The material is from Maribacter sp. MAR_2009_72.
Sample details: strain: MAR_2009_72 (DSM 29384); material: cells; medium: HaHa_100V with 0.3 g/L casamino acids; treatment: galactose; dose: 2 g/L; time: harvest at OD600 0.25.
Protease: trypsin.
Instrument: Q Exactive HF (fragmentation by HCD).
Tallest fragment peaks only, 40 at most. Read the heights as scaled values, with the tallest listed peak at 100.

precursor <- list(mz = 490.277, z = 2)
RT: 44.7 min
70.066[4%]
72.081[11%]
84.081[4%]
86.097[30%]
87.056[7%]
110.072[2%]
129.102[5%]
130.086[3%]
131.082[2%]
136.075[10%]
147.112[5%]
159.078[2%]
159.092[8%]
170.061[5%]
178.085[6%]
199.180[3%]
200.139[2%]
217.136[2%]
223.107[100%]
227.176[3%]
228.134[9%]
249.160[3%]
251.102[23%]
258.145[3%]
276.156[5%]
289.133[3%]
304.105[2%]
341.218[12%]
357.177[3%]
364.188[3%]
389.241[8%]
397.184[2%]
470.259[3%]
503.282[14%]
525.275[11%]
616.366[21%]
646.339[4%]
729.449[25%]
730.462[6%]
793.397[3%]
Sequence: SYIINLEK (0.99)
Mods: none | Formula: C45H74N10O14 | Matched intensity: 80% | Neutral mass: 978.539 Da | Stretches of unproven order: S1-Y2
Ions assigned: [(223.11, "a2"), (86.10, "imm L/I"), (729.45, "y6"), (251.10, "b2"), (616.37, "y5"), (503.28, "y4"), (341.22, "int IIN"), (136.08, "imm Y"), (228.13, "int IN"), (389.24, "y3"), (87.06, "imm N"), (147.11, "y1"), (276.16, "y2"), (129.10, "y1-H2O"), (84.08, "imm K-NH3"), (357.18, "int NLE"), (258.15, "y2-H2O"), (199.18, "int II-CO"), (470.26, "int INLE"), (227.18, "int II"), (130.09, "y1-NH3"), (364.19, "b3"), (200.14, "int IN-CO")]